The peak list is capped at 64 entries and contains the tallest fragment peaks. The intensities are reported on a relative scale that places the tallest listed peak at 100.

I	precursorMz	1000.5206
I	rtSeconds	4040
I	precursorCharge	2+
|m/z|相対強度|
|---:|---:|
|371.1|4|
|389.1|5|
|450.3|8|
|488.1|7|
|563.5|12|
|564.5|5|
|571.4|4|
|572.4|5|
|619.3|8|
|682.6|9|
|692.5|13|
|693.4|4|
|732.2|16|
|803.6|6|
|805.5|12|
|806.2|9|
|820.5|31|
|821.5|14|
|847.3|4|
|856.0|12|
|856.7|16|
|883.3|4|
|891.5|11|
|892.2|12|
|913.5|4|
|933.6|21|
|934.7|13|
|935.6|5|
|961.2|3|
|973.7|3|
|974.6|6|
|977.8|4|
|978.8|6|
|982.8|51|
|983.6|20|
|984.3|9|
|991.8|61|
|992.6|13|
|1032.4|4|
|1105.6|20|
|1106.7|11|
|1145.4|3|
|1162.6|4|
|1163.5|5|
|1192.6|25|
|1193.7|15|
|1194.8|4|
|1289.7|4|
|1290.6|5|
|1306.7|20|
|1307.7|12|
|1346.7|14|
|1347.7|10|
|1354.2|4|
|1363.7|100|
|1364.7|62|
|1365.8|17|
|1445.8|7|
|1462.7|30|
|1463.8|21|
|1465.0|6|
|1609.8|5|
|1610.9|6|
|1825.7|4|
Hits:
- MSATFVGNSTAIQELFKR | 99%
Chemical formula: C88H142N24O27S; Monoisotopic mass: 1999.0197 Da; Mass error: +3.5 ppm; Intensity explained: 72%; Bond coverage: 14 of 17; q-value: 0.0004; Observed mass: 1999.027 Da; Order not shown by the fragments: M1-S2, T10-A11, F16-K17
Assigned peaks:
m/z 450.3: y3
m/z 563.5: y4
m/z 564.5: y4 isotope
m/z 619.3: b6-H2O
m/z 682.6: y12++
m/z 692.5: y5
m/z 693.4: y5 isotope
m/z 732.2: y13++
m/z 805.5: y14++
m/z 820.5: y6
m/z 821.5: y6 isotope
m/z 856.0: y15++
m/z 891.5: y16++
m/z 913.5: b17++
m/z 933.6: y7
m/z 934.7: y7 isotope
m/z 991.8: precursor-H2O++
m/z 1105.6: y9
m/z 1106.7: y9 isotope
m/z 1162.6: b12-H2O
m/z 1163.5: b12-NH3
m/z 1192.6: y10
m/z 1193.7: y10 isotope
m/z 1289.7: y11-NH3
m/z 1290.6: b13-H2O
m/z 1306.7: y11
m/z 1307.7: y11 isotope
m/z 1346.7: y12-NH3
m/z 1347.7: y12-NH3 isotope
m/z 1363.7: y12
m/z 1364.7: y12 isotope
m/z 1445.8: y13-NH3
m/z 1462.7: y13
m/z 1463.8: y13 isotope
m/z 1609.8: y14
m/z 1610.9: y14 isotope

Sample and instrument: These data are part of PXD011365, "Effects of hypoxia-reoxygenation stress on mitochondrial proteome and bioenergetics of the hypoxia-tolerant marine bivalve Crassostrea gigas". The sample material stems from Magallana gigas. Sample conditions: material: gill mitochondria. The enzyme used for digestion was trypsin. Which fragmentation method? CID. The fragment scans are low resolution (about ±0.5 m/z).